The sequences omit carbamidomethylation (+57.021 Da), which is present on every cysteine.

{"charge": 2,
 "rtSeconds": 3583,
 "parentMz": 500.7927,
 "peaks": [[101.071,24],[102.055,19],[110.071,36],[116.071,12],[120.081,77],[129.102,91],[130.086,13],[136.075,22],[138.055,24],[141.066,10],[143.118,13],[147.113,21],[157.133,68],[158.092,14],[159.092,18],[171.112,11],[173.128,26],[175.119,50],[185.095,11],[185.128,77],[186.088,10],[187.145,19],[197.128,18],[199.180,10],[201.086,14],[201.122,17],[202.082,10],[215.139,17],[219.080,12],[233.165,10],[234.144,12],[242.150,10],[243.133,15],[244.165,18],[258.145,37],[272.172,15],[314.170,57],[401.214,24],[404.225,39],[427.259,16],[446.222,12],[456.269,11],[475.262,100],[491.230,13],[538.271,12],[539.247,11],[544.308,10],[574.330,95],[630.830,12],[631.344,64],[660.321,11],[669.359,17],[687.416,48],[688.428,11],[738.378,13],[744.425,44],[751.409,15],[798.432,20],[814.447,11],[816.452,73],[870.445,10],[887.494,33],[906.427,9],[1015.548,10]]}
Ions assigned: {"y1": 175.12, "y4": 404.23, "y5": 475.26, "y6": 574.33, "y7": 687.42, "y8": 816.45, "y9": 887.49, "b2": 185.13, "b3": 314.17, "b4": 427.26, "y1-NH3": 158.09, "a2": 157.13, "int(VA-CO)": 143.12, "int(VA)": 171.11, "int(AE)": 201.09, "int(EL-CO)": 215.14, "int(EL)": 243.13, "E immonium": 102.06}
Sequences that fit: {"LAELVAGTAR": 0.99}
Formula: C43H77N13O14
Theoretical neutral mass: 999.5713 Da
Mass error: -0.4 ppm
Backbone bonds with an ion: 7 of 9
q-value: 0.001
Measured neutral mass: 999.571 Da
Order not shown by the fragments: G7-A9

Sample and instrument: Enzyme used for proteolysis: trypsin. The spectra come from Orbitrap Exploris 480, and fragmentation was by HCD.